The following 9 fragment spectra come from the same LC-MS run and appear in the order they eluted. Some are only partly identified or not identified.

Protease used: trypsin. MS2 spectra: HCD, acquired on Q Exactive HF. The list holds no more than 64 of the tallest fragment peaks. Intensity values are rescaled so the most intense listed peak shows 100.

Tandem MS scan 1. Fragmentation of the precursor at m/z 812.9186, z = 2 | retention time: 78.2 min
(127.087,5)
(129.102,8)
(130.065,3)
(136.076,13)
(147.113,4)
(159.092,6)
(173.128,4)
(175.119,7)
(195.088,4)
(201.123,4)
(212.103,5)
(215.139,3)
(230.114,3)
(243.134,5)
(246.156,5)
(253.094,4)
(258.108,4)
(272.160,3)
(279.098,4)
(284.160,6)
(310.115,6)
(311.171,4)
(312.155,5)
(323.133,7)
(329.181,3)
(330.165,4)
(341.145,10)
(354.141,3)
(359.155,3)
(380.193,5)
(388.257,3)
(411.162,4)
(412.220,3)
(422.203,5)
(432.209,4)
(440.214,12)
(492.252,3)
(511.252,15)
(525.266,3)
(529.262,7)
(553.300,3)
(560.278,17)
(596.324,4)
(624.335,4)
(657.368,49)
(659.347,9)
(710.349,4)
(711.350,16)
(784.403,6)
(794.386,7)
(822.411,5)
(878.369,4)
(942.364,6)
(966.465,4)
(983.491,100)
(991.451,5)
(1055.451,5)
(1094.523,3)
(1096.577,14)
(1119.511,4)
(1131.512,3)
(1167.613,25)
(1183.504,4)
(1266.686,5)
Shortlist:
1) DGATIAIPNDPTNLGR 0.90
Elemental formula: C68H113N21O25
Calculated monoisotopic mass: 1623.8216 Da
Backbone bonds with an ion: 5 of 15
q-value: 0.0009
Observed mass: 1623.823 Da
What each peak is: y1 at 175.119 | int. PN at 212.103 | int. TI at 215.139 | int. GAT at 230.114 | int. TNL-H2O at 311.171 | int. TNL at 329.181 | b5-H2O at 440.214 | y9^2 at 492.252 | b6-H2O at 511.252 | b6 at 529.262 | b7-H2O at 624.335 | y6 at 657.368 | y9-NH3 at 966.465 | y9 at 983.491 | y10 at 1096.577 | y11 at 1167.613
Probably co-isolated: IESIQLM(ox)MDSETGR (2+, m/z 813.38): b2 at 243.134 | b3 at 330.165 | y8 at 942.364 | y9 at 1055.451 | y10 at 1183.504

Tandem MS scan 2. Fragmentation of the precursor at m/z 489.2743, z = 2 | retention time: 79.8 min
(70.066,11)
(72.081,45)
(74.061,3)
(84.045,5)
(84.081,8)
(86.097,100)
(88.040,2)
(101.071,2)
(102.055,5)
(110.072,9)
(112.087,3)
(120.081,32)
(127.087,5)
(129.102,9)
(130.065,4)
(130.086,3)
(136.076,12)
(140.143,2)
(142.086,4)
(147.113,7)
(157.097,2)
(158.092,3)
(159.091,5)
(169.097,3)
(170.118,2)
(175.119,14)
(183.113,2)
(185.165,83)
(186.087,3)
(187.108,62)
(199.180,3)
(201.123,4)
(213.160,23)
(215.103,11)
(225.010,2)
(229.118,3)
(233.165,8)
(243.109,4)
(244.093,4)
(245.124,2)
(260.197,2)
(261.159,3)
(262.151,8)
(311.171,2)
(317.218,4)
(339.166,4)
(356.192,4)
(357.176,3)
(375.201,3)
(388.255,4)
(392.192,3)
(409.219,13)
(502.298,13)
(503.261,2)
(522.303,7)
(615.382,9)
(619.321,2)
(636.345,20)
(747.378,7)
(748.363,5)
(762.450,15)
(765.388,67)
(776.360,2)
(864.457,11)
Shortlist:
1) LVENALYR 0.80
2) LVENLAYR 0.15
Observed mass: 976.534 Da
What each peak is under the best match: immonium V at 72.081 | immonium E-H2O at 84.045 | immonium L/I at 86.097 | immonium E at 102.055 | immonium R-NH3 at 112.087 | immonium Y at 136.076 | y1-NH3 at 158.092 | y1 at 175.119 | a2 at 185.165 | int. NA at 186.087 | int. VE-CO at 201.123 | b2 at 213.160 | int. VE at 229.118 | int. EN at 244.093 | y4 at 522.303 | y5-NH3 at 619.321 | y5 at 636.345 | y6-H2O at 747.378 | y6-NH3 at 748.363 | y6 at 765.388 | y7 at 864.457

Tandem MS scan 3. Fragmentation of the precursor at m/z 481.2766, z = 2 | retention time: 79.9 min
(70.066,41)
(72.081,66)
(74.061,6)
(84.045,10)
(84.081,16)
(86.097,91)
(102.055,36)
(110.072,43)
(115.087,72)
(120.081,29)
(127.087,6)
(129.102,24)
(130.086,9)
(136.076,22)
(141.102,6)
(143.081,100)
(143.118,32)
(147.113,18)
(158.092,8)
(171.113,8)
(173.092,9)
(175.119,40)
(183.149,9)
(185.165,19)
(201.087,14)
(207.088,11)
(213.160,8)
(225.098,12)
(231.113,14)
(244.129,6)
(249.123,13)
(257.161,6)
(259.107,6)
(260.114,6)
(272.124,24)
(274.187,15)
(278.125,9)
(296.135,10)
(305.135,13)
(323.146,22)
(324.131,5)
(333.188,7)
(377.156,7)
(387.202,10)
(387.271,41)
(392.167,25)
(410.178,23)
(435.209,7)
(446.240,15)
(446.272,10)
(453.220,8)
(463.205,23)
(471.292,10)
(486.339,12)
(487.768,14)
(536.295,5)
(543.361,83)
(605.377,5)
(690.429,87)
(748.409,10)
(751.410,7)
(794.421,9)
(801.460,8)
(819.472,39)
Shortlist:
1) AAEFGVLVR 0.99
Elemental formula: C44H72N12O12
Calculated monoisotopic mass: 960.5393 Da
Backbone bonds with an ion: 7 of 8
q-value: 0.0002
Observed mass: 960.539 Da
What each peak is: immonium V at 72.081 | immonium E-H2O at 84.045 | immonium L/I at 86.097 | immonium E at 102.055 | a2 at 115.087 | immonium F at 120.081 | b2 at 143.081 | y1-NH3 at 158.092 | int. AE-CO at 173.092 | y1 at 175.119 | int. VL-CO at 185.165 | int. AE at 201.087 | int. VL at 213.160 | a3 at 244.129 | y2-NH3 at 257.161 | b3 at 272.124 | y2 at 274.187 | y3 at 387.271 | y4 at 486.339 | y5 at 543.361 | y6 at 690.429 | y7-H2O at 801.460 | y7 at 819.472

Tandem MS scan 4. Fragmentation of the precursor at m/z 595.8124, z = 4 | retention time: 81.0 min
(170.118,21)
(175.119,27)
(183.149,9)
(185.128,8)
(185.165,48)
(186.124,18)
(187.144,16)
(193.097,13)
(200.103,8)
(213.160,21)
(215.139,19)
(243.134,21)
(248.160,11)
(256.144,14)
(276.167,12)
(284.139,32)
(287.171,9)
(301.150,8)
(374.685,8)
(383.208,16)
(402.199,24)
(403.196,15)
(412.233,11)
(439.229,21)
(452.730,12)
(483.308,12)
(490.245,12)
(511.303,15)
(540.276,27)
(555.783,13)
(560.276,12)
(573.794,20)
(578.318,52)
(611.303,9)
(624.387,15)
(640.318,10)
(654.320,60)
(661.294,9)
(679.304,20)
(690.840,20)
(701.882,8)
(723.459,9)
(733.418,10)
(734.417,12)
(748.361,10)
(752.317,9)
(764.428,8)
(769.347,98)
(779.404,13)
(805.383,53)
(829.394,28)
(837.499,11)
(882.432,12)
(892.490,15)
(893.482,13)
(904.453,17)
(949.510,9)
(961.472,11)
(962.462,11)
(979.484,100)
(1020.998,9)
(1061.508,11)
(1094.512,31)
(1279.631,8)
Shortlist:
1) LVKPWVGGYTGKDPMDNIYVK 0.90
Elemental formula: C111H170N26O30S
Calculated monoisotopic mass: 2379.2297 Da
Backbone bonds with an ion: 9 of 20
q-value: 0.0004
Observed mass: 2379.220 Da
What each peak is: a2 at 185.165 | b2 at 213.160 | int. TGK at 287.171 | int. GKD at 301.150 | int. PWV at 383.208 | int. TGKD at 402.199 | int. KPW at 412.233 | y8^2 at 490.245 | int. VKPW at 511.303 | b5 at 624.387 | y11^2 at 640.318 | y12^2 at 690.840 | b6 at 723.459 | y15^2 at 829.394 | b8 at 837.499 | y7 at 882.432 | y8-H2O at 961.472 | y8-NH3 at 962.462 | y8 at 979.484 | y9 at 1094.512 | y11 at 1279.631

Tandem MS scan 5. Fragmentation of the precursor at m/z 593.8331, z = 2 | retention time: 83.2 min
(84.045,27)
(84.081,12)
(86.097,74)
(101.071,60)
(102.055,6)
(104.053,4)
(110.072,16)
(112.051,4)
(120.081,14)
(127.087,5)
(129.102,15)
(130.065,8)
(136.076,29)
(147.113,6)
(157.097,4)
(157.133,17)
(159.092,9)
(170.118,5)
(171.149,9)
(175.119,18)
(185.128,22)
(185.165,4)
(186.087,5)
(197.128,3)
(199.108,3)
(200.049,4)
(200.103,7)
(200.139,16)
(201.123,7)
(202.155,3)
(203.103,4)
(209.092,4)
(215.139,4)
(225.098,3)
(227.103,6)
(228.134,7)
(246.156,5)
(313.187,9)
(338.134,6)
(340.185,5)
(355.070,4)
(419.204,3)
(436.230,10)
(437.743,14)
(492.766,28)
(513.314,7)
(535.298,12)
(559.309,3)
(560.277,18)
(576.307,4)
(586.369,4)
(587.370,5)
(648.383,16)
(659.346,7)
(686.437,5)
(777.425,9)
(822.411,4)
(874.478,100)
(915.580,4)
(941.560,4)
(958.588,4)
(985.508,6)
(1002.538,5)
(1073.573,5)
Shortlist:
1) IAQPELVNFR 0.99
Elemental formula: C54H87N15O15
Calculated monoisotopic mass: 1185.6506 Da
Backbone bonds with an ion: 8 of 9
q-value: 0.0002
Observed mass: 1185.652 Da
What each peak is: immonium E-H2O at 84.045 | immonium L/I at 86.097 | immonium Q at 101.071 | immonium E at 102.055 | immonium F at 120.081 | a2 at 157.133 | y1 at 175.119 | b2 at 185.128 | int. PE-CO at 199.108 | int. AQ at 200.103 | int. PE-H2O at 209.092 | int. PE at 227.103 | b3 at 313.187 | int. PEL at 340.185 | y3-NH3 at 419.204 | y3 at 436.230 | y7^2 at 437.743 | y8-H2O^2 at 492.766 | y4 at 535.298 | y5 at 648.383 | y6 at 777.425 | y7 at 874.478 | y8-NH3 at 985.508 | y8 at 1002.538 | y9 at 1073.573

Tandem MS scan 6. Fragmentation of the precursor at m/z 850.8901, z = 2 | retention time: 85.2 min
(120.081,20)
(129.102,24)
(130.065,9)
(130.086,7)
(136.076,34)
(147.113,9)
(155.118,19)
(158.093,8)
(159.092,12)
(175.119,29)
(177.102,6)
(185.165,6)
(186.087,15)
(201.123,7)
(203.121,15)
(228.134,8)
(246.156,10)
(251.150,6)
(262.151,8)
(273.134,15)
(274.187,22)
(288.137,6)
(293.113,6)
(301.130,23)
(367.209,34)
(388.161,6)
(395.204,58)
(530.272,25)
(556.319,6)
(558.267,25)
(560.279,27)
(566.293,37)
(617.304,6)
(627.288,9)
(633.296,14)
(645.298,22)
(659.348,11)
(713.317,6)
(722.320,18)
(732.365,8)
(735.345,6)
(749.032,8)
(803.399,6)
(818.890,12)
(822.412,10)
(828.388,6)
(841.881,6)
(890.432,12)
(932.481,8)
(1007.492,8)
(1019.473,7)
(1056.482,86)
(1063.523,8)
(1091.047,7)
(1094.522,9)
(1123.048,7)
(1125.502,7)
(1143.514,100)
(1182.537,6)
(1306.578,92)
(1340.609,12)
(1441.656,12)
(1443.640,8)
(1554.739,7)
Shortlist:
1) SGLHYSPM(ox)FDFEVR 0.90
Elemental formula: C77H109N19O23S
Calculated monoisotopic mass: 1699.7664 Da
Backbone bonds with an ion: 6 of 13
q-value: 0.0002
Observed mass: 1699.766 Da
What each peak is: immonium F at 120.081 | immonium Y at 136.076 | y1-NH3 at 158.093 | y1 at 175.119 | int. LH at 251.150 | int. HY-CO at 273.134 | y2 at 274.187 | int. HY at 301.130 | a4 at 367.209 | int. HYS at 388.161 | b4 at 395.204 | a5 at 530.272 | b5 at 558.267 | a6 at 617.304 | b6-H2O at 627.288 | b6 at 645.298 | y11-H2O^2 at 713.317 | y11^2 at 722.320 | precursor-CH4SO^2 at 818.890 | precursor-H2O^2 at 841.881 | y8 at 1056.482 | y9-H2O at 1125.502 | y9 at 1143.514 | y10 at 1306.578 | y11 at 1443.640

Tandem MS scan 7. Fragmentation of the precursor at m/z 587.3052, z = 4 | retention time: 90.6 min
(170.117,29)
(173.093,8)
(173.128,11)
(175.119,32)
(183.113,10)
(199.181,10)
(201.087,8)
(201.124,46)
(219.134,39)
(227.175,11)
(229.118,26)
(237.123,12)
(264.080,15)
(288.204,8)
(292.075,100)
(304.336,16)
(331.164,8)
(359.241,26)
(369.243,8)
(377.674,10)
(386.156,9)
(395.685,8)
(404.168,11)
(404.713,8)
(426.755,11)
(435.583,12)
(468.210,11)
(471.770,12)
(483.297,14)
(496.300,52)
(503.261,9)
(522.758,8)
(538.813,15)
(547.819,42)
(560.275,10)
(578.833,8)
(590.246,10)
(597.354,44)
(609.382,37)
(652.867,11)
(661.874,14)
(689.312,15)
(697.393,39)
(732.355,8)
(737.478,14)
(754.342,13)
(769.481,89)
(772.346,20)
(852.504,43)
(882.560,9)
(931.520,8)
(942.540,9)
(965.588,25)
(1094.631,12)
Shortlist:
1) EHHWVTYAEVEIDKLHALR 0.99
Elemental formula: C107H160N30O30
Calculated monoisotopic mass: 2345.1917 Da
Backbone bonds with an ion: 16 of 18
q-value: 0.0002
Observed mass: 2345.192 Da
What each peak is: int. AE-CO at 173.093 | int. VT-CO at 173.128 | y1 at 175.119 | int. VT-H2O at 183.113 | int. AE at 201.087 | int. VT at 201.124 | int. EV at 229.118 | y2 at 288.204 | y3 at 359.241 | y6^2 at 369.243 | b3-H2O at 386.156 | b6^2 at 395.685 | b3 at 404.168 | y7^2 at 426.755 | b7-H2O^2 at 468.210 | y8^2 at 483.297 | y4 at 496.300 | y9-H2O^2 at 538.813 | y9^2 at 547.819 | int. HHWV at 560.275 | b4 at 590.246 | y10^2 at 597.354 | y5 at 609.382 | y11-H2O^2 at 652.867 | y11^2 at 661.874 | b5 at 689.312 | y12^2 at 697.393 | y6 at 737.478 | b6-H2O at 772.346 | y7 at 852.504 | y8 at 965.588 | y9 at 1094.631

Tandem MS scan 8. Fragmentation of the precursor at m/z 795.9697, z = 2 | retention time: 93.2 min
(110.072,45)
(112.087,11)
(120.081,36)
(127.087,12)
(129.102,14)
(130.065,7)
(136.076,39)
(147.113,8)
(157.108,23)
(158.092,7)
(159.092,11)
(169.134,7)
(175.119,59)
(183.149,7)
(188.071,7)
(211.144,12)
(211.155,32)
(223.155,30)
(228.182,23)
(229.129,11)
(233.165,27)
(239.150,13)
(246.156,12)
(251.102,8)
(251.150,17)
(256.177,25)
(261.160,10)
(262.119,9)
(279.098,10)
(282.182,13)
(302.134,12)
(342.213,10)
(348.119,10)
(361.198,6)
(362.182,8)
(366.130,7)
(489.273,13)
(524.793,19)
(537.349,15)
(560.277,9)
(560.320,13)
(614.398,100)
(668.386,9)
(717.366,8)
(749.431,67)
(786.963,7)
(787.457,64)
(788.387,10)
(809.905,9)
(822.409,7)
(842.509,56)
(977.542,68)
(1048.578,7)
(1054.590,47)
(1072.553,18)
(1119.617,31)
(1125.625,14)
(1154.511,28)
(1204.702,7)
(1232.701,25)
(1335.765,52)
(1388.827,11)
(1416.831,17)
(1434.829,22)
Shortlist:
1) RVPLAPDIDAAIIAR 0.99
Elemental formula: C71H123N21O20
Calculated monoisotopic mass: 1589.9253 Da
Backbone bonds with an ion: 11 of 14
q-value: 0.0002
Observed mass: 1589.925 Da
What each peak is: immonium R-NH3 at 112.087 | y1-H2O at 157.108 | y1-NH3 at 158.092 | y1 at 175.119 | int. PL-CO at 183.149 | int. PL at 211.144 | a2 at 228.182 | y2-NH3 at 229.129 | b2-NH3 at 239.150 | y2 at 246.156 | b2 at 256.177 | int. PLA at 282.182 | y3-NH3 at 342.213 | b9^2 at 489.273 | b10^2 at 524.793 | b5 at 537.349 | y6 at 614.398 | y13^2 at 668.386 | b7 at 749.431 | precursor-H2O^2 at 786.963 | precursor-NH3^2 at 787.457 | y8 at 842.509 | b9 at 977.542 | b10 at 1048.578 | y10 at 1054.590 | b11 at 1119.617 | y11 at 1125.625 | a12 at 1204.702 | b12 at 1232.701 | y13 at 1335.765 | a14 at 1388.827 | b14 at 1416.831 | y14 at 1434.829

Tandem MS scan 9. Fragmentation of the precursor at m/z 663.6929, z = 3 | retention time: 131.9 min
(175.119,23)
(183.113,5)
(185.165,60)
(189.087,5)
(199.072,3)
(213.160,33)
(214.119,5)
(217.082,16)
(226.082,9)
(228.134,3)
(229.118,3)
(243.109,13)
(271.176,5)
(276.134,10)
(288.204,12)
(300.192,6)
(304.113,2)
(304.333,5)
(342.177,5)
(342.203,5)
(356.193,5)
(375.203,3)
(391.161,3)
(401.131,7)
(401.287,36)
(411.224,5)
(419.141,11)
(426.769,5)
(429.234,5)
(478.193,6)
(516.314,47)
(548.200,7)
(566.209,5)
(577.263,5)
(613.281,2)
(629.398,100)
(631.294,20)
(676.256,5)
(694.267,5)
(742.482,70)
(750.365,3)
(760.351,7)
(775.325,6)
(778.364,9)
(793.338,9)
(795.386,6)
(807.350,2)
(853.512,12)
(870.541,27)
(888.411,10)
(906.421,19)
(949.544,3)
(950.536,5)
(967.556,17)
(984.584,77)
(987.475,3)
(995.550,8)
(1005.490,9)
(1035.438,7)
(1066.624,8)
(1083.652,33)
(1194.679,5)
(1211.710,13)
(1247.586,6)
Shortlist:
1) VLSESDFQVNQLLDILR 0.99
Elemental formula: C88H145N23O29
Calculated monoisotopic mass: 1988.0579 Da
Backbone bonds with an ion: 14 of 16
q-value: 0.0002
Observed mass: 1988.057 Da
What each peak is: y1 at 175.119 | a2 at 185.165 | int. SE-CO at 189.087 | int. SE-H2O at 199.072 | b2 at 213.160 | int. VN at 214.119 | int. SE at 217.082 | int. QV at 228.134 | int. LD at 229.118 | int. NQ at 243.109 | y2-NH3 at 271.176 | int. FQ at 276.134 | y2 at 288.204 | b3 at 300.192 | int. SES at 304.113 | int. QVN at 342.177 | int. LLD at 342.203 | int. NQL at 356.193 | int. FQV at 375.203 | int. DFQ at 391.161 | y3 at 401.287 | b4-H2O at 411.224 | int. SESD at 419.141 | y7-H2O^2 at 426.769 | b4 at 429.234 | int. SDFQ at 478.193 | y4 at 516.314 | b6-H2O at 613.281 | y5 at 629.398 | b6 at 631.294 | y6 at 742.482 | a7 at 750.365 | b7-H2O at 760.351 | b7 at 778.364 | y7-NH3 at 853.512 | y7 at 870.541 | b8-H2O at 888.411 | b8 at 906.421 | y8-NH3 at 967.556 | y8 at 984.584 | b9-H2O at 987.475 | b9 at 1005.490 | y9-NH3 at 1066.624 | y9 at 1083.652 | y10-NH3 at 1194.679 | y10 at 1211.710 | b11 at 1247.586